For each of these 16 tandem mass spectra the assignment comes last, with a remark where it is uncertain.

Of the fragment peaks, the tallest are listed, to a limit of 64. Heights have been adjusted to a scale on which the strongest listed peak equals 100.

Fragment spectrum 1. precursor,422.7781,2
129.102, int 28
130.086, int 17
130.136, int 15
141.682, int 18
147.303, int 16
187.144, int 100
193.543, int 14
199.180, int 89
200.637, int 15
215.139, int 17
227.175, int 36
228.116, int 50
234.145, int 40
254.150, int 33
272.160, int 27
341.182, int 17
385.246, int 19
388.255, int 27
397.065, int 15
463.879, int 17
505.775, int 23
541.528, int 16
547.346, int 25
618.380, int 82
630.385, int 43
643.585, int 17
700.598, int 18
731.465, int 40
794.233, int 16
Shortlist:
1. ILASIISK: 95%
Formula: C39H73N9O11
Assignments:
199.180 → a2
618.380 → y6
731.465 → y7
234.145 → y2
227.175 → b2
254.150 → internal LAS-H2O
129.102 → y1-H2O
272.160 → internal LAS
547.346 → y5
385.246 → b4
130.086 → y1-NH3

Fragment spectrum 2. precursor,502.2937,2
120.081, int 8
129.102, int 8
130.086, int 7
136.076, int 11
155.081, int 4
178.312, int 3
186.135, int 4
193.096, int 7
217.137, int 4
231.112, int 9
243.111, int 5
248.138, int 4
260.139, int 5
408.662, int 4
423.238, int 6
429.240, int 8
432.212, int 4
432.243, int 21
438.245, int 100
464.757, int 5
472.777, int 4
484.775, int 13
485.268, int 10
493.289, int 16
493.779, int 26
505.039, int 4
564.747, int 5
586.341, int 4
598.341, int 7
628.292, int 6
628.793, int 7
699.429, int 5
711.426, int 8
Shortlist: no peptide assigned

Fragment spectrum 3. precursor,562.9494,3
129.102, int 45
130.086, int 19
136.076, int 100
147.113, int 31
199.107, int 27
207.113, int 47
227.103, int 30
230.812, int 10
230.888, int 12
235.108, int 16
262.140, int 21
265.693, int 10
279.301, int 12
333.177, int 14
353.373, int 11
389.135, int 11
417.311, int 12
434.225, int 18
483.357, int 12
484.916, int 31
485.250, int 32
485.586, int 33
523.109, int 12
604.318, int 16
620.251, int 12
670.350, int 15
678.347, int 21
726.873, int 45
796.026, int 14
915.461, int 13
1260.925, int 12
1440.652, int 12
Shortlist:
1. YAPEEAKIDHVTADK: 99%
Formula: C74H115N19O26
Assignments:
136.076 → immonium Y
207.113 → a2
129.102 → y1-H2O
726.873 → y13(2+)
485.586 → y13(3+) M+2
485.250 → y13(3+) M+1
147.113 → y1
484.916 → y13(3+)
227.103 → internal PE
199.107 → internal PE-CO
678.347 → y12(2+)
262.140 → y2
130.086 → y1-NH3
434.225 → y4
235.108 → b2
670.350 → y6
333.177 → y3

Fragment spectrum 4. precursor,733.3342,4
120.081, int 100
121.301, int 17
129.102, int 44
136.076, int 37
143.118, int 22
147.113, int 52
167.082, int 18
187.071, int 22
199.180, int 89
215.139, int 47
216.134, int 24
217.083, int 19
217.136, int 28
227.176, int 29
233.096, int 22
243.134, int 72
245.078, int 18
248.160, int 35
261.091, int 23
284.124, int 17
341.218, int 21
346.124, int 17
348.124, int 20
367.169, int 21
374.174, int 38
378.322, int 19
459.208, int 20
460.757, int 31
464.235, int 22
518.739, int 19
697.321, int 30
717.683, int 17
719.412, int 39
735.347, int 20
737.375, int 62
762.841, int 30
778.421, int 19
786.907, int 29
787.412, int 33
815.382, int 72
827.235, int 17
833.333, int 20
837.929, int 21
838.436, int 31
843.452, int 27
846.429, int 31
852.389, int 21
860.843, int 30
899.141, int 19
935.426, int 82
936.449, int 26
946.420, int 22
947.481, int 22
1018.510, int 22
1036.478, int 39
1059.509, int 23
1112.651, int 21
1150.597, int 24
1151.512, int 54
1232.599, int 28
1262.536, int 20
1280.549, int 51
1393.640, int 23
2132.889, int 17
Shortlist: no confident match

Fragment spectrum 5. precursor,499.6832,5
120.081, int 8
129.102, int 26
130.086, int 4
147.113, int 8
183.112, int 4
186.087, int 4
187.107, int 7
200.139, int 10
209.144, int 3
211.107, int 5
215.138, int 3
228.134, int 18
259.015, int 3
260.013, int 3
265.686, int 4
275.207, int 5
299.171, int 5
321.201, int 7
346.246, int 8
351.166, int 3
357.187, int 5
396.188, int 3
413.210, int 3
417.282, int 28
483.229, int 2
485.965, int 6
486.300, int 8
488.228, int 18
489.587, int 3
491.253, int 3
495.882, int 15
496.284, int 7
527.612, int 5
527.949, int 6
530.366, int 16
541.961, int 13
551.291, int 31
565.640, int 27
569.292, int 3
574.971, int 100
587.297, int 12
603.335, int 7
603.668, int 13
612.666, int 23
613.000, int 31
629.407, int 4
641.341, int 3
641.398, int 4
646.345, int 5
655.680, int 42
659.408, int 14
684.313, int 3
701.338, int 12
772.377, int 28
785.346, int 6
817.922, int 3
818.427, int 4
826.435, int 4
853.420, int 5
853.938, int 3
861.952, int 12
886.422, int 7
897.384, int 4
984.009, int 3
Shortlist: not identified

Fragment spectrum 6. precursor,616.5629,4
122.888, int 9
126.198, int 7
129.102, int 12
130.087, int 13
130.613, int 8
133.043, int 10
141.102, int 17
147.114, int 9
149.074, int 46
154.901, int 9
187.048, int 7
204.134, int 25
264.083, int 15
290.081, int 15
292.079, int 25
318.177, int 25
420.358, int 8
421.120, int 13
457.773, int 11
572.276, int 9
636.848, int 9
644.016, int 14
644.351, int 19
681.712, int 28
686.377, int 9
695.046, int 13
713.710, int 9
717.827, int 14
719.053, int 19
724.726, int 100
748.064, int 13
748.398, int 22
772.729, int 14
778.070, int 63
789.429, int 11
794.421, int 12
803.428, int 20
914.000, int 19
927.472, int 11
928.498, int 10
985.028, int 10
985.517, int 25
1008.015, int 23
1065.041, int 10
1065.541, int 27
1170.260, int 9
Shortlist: no confident match

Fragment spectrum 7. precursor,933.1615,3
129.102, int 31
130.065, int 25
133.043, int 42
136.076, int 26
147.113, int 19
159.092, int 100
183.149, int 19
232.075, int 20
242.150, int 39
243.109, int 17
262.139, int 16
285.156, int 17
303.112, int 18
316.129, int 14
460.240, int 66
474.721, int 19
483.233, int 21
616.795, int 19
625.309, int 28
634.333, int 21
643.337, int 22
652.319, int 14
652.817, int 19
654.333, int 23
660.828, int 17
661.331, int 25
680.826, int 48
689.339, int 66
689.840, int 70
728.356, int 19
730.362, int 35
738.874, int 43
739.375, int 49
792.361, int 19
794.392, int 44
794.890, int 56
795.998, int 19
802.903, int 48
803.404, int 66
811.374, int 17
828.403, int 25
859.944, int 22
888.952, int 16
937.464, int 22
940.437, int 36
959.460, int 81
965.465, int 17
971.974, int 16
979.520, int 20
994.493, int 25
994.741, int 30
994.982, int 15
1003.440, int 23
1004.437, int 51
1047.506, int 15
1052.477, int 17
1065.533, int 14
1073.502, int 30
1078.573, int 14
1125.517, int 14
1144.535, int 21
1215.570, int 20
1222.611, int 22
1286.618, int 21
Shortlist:
1. AGIIC[Carbamidomethyl]QLNARTSILAAANPAESQWNK: 90%
Formula: C120H197N37O38S
Assignments:
159.092 → immonium W
959.460 → y8
739.375 → b7-NH3
133.043 → immonium C(cam)
242.150 → b3
129.102 → y1-H2O
1073.502 → y9
625.309 → b6-H2O
643.337 → b12(2+)
1144.535 → y10
1286.618 → y12
634.333 → b12-H2O(2+)
1215.570 → y11
147.113 → y1

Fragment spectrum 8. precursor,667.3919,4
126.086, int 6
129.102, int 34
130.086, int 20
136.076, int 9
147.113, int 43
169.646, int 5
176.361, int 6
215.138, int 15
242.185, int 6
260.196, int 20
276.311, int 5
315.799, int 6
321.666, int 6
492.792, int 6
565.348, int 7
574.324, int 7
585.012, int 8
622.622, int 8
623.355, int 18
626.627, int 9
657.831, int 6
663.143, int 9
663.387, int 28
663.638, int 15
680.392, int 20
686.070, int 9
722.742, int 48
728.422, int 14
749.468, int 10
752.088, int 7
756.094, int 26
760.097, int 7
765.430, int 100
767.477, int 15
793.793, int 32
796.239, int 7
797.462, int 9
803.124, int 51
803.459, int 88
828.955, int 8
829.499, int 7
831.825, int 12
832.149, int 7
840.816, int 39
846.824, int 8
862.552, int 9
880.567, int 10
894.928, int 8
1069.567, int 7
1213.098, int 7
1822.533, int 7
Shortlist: unassigned

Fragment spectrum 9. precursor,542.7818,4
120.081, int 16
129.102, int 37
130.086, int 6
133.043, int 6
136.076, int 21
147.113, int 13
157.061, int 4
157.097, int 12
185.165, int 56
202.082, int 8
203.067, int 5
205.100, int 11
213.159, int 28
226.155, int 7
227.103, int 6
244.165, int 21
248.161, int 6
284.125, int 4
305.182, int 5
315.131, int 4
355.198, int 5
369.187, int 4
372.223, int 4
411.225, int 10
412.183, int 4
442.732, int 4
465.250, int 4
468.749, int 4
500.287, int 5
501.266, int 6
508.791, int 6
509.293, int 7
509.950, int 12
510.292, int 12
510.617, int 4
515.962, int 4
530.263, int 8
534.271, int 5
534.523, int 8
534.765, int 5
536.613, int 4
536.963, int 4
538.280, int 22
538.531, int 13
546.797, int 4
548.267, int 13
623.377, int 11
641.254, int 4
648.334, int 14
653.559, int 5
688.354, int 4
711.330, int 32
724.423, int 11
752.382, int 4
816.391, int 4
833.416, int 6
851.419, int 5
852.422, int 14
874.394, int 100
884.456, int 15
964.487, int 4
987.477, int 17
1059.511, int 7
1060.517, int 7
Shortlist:
1. QKRPEDNLKPEGQFEQPK: 90%
Formula: C94H150N28O31
Assignments:
129.102 → y1-H2O
538.280 → prec-H2O(4+)
244.165 → y2
120.081 → b2-H2O(2+)
648.334 → y5
538.531 → prec-NH3(4+)
147.113 → y1
530.263 → y9(2+)
1060.517 → y9 M+1
226.155 → y2-H2O
1059.511 → y9
130.086 → y1-NH3
833.416 → y7
501.266 → y4
355.198 → y3-NH3
369.187 → b6-NH3(2+)
546.797 → b9-NH3(2+)
688.354 → b12-NH3(2+)
315.131 → internal EGQ
816.391 → y7-NH3
964.487 → b8-NH3
752.382 → b13-NH3(2+)
284.125 → internal PEG
412.183 → internal PEGQ
372.223 → y3

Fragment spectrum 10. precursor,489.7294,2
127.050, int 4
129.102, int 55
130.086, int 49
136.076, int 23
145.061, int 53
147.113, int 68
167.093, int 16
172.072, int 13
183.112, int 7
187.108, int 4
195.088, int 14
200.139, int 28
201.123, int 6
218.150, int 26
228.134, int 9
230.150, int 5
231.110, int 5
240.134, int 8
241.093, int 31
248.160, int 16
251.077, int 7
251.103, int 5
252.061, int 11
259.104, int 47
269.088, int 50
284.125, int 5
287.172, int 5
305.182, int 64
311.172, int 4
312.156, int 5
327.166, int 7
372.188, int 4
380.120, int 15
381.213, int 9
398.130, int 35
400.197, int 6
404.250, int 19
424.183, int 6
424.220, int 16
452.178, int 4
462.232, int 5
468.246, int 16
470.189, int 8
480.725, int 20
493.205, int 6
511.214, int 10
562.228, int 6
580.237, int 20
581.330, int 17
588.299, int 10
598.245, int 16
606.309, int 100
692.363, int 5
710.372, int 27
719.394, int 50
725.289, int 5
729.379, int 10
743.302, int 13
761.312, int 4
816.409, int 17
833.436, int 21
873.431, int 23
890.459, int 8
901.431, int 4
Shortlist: unidentified

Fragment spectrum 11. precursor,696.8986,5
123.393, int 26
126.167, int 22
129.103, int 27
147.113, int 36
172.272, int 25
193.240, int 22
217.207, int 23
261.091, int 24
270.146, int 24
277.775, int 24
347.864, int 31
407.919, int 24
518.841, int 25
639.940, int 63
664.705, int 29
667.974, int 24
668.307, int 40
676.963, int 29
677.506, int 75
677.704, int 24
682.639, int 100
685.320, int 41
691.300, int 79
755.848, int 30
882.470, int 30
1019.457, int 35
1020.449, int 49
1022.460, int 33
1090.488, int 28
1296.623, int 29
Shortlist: no reliable match

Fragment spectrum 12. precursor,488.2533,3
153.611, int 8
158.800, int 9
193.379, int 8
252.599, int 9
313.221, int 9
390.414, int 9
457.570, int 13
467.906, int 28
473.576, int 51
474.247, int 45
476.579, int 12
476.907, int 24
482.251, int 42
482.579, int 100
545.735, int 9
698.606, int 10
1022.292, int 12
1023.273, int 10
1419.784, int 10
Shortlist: none found

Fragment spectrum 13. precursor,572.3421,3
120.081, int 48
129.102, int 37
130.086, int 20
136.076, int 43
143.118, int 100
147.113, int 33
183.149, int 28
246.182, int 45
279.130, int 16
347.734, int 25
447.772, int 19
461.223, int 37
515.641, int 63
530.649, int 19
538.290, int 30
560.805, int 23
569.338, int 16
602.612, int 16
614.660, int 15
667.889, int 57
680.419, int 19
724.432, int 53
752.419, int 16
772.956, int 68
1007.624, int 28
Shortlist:
1. GLPLLRELATLYEVK: 98%
Formula: C80H135N19O22
Assignments:
143.118 → a2
772.956 → y13(2+)
515.641 → y13(3+)
667.889 → y11(2+)
724.432 → y12(2+)
246.182 → y2
136.076 → immonium Y
129.102 → y1-H2O
147.113 → y1
538.290 → y4
130.086 → y1-NH3
752.419 → y6

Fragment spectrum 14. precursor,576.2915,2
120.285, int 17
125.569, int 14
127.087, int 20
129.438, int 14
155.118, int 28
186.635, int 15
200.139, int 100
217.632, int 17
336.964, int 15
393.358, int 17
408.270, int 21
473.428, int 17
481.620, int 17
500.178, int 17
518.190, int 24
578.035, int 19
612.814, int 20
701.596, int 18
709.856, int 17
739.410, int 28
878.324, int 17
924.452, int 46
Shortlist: none found

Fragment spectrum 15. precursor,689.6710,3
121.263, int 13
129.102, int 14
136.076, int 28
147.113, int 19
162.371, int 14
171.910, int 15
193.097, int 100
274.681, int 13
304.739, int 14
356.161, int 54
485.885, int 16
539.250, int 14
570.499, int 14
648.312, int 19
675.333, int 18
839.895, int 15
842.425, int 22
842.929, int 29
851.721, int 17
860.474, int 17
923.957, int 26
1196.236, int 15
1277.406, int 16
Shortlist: unknown

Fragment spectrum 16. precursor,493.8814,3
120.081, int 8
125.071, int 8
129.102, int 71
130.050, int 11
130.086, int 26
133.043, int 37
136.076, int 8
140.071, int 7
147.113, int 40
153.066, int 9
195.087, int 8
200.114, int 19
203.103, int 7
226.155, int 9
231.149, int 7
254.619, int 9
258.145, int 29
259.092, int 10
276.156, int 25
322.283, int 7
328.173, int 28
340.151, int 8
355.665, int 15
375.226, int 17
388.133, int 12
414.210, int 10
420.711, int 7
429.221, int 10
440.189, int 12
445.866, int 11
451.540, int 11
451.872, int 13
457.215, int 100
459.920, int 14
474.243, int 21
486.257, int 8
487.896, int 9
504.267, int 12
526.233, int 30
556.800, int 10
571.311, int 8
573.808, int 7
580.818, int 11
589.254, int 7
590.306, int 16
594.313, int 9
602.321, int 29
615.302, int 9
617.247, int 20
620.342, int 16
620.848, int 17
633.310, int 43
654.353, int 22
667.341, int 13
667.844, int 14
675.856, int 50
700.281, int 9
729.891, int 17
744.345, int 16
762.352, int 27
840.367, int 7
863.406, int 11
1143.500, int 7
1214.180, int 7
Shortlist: no confident match

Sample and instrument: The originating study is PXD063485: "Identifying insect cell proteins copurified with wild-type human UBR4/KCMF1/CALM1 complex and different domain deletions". The sample was obtained from Trichoplusia ni. Experimental condition: strain: High Five cells; material: purified recombinant human UBR4/KCMF1/CALM1 complex with copurified insect proteins; extract: HisTrap affinity and size-exclusion purification. Proteolysis was carried out with trypsin. Mass spectrometer: Orbitrap Exploris 480. Fragmentation method: HCD.